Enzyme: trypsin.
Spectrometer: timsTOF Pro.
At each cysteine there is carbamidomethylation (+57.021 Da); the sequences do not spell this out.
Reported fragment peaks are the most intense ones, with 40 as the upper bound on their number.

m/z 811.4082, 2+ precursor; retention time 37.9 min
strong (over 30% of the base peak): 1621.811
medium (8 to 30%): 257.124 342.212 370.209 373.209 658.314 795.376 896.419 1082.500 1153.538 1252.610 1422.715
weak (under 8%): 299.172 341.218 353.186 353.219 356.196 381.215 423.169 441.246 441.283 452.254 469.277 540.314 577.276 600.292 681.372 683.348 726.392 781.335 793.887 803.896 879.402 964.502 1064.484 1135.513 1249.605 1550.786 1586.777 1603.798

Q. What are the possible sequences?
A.
* AQGLVAWTHGNNPEK (prob. 99%)

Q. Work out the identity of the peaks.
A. 257.124 [b3] | 299.172 [internal QGL] | 341.218 [internal GLVA] | 342.212 [a4] | 353.186 [b4-NH3] | 370.209 [b4] | 373.209 [y3] | 441.283 [a5] | 452.254 [b5-NH3] | 469.277 [b5] | 540.314 [b6] | 577.276 [y10++] | 658.314 [y6] | 683.348 [y12++] | 726.392 [b7] | 795.376 [y7] | 879.402 [y8-NH3] | 896.419 [y8] | 964.502 [b9] | 1064.484 [y9-H2O] | 1082.500 [y9] | 1153.538 [y10] | 1249.605 [b12] | 1252.610 [y11] | 1422.715 [y13] | 1550.786 [y14] | 1621.811 [precursor]

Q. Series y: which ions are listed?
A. y3, y6, y7, y8, y9, y10, y11, y12, y13 and y14.

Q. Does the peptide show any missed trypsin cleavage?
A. None present.